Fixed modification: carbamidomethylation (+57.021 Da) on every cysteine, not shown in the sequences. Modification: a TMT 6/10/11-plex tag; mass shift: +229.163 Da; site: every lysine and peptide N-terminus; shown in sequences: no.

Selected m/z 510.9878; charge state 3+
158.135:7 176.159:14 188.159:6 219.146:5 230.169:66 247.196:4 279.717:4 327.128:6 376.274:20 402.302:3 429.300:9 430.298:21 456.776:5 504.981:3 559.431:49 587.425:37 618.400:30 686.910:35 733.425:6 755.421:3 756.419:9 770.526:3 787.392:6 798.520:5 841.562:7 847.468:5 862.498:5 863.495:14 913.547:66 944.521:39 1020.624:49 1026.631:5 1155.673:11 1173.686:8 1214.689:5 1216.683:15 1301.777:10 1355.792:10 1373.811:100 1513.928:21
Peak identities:
230.169,whole tag
327.128,int. PND
376.274,y1
504.981,precursor-H2O+++
559.431,a1
587.425,b1
618.400,y3
733.425,y4
770.526,a3
798.520,b3
847.468,y5
913.547,b4
944.521,y6
1026.631,b5
1155.673,b6
Possible identities:
1. KPNDLEK (0.99)
Modifications: only the fixed ones; Theoretical neutral mass: 1529.9386 Da; Intensity explained: 48%; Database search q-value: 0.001; Order not fixed by the main ion series: none

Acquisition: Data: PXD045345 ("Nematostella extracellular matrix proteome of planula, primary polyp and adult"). The biological source of the sample is Nematostella vectensis. Conditions of this sample: material: decellularized mesoglea (extracellular matrix). The protease here was trypsin. The measurements were made on Q Exactive.